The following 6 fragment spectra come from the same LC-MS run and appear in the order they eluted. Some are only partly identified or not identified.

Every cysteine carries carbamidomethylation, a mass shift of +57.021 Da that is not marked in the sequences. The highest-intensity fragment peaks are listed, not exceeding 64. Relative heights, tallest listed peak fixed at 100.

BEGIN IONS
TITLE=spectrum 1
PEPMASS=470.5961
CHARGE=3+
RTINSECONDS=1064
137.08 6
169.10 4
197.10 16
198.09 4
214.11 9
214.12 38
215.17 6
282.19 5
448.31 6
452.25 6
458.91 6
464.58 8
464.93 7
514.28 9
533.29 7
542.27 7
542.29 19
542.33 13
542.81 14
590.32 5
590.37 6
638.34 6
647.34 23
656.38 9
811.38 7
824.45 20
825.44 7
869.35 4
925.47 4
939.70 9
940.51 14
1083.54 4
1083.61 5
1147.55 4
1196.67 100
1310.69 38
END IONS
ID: VNLGTTPHTLTQK
Estimated confidence: 0.90
Modifications: none; Residues the ladder does not order: G4-T6, P7-K13
Fragment ions:
214.12 b2
464.93 parent-NH3(3+)
533.29 y10-H2O(2+)
542.29 y10(2+)
590.32 y11-NH3(2+)
647.34 y12-NH3(2+)
824.45 y7
1196.67 y11
1310.69 y12

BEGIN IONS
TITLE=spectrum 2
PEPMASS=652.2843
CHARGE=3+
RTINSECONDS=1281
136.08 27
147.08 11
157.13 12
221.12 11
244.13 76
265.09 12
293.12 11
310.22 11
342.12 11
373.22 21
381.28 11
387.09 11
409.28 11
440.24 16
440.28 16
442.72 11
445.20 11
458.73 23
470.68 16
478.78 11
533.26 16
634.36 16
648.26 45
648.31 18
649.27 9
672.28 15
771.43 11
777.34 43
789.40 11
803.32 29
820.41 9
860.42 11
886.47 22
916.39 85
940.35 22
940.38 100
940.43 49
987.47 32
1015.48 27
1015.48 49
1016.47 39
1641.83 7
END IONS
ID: MDQHYQLVYEDCPTR
Estimated confidence: 0.90
Modifications: only the fixed ones; Protein: Tetraspanin family protein (T265_02738, A0A075A5M5); Residues the ladder does not order: M1-Q6, Y9-D11, P13-R15
Fragment ions:
373.22 y3
533.26 y4
803.32 b6
916.39 b7
940.38 y7
1015.48 b8

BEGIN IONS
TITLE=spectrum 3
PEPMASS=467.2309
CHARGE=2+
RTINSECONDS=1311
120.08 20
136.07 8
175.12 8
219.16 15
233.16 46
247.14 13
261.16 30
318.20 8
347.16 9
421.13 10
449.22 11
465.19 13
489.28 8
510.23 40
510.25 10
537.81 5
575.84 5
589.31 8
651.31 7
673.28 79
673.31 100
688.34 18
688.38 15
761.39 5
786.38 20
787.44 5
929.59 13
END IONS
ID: FLYYGDR
Estimated confidence: 0.75
Fragment ions:
120.08 immonium F
136.07 immonium Y
175.12 y1
233.16 a2
261.16 b2
347.16 y3
510.23 y4
673.31 y5
786.38 y6

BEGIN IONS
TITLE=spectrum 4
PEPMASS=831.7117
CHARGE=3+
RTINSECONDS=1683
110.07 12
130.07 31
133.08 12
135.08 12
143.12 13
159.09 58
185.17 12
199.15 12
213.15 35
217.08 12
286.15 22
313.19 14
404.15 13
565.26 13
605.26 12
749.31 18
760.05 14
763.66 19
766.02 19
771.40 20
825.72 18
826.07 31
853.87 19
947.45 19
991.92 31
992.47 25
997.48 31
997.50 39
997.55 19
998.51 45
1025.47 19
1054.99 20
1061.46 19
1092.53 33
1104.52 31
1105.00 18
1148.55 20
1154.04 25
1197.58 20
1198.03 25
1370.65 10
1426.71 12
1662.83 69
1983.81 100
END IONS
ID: no confident match

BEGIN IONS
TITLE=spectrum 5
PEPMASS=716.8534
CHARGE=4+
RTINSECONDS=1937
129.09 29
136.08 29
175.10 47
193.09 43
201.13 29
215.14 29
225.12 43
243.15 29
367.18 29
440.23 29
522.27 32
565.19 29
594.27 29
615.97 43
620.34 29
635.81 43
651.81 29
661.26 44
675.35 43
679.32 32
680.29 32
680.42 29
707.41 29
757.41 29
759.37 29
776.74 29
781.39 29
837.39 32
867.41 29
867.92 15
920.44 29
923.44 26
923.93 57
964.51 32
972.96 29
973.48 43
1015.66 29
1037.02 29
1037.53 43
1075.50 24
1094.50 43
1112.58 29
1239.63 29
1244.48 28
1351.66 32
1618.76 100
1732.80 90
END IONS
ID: ELGYDTLQVLNGPLEKEEEFHEFK
Estimated confidence: 0.55
Fragment ions:
136.08 immonium Y
215.14 a2
225.12 b2-H2O
615.97 y15(3+)
781.39 y12(2+)
920.44 b8
923.44 y15(2+)
923.93 y15(2+) M+1
1037.02 y17(2+)
1037.53 y17(2+) M+1
1618.76 y13
1732.80 y14

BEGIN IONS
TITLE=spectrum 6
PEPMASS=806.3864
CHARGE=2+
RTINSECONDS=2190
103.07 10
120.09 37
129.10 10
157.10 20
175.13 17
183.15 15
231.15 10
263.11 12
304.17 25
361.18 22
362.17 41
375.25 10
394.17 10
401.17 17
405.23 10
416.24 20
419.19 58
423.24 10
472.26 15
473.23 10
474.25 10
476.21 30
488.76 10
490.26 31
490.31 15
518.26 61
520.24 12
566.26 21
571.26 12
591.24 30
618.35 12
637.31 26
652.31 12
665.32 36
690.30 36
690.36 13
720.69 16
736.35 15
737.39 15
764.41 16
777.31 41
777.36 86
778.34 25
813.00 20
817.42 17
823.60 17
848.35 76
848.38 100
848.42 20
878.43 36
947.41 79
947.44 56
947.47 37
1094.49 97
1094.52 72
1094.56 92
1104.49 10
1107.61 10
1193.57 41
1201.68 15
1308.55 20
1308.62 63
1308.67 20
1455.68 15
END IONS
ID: GVFDVFVASVDDADR
Estimated confidence: 0.99
Modifications: none; Residues the ladder does not order: G1-V2, A8-S9, A13-R15
Fragment ions:
157.10 b2
361.18 y3
362.17 internal VFD
401.17 internal VDDA
419.19 b4
476.21 y4
518.26 b5
591.24 y5
665.32 b6
690.30 y6
764.41 b7
817.42 b8-H2O
848.38 y8
947.44 y9
1094.52 y10
1193.57 y11
1308.62 y12
1455.68 y13

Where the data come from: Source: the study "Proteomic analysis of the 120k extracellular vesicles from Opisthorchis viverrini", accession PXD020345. Sample from Opisthorchis viverrini. Recorded for this sample: material: 120k extracellular vesicles from adult worm excretory/secretory products; medium: RPMI 1640 with 1% glucose; fraction: gel slice 2. Enzyme: trypsin. Tandem mass spectra were obtained on TripleTOF 6600.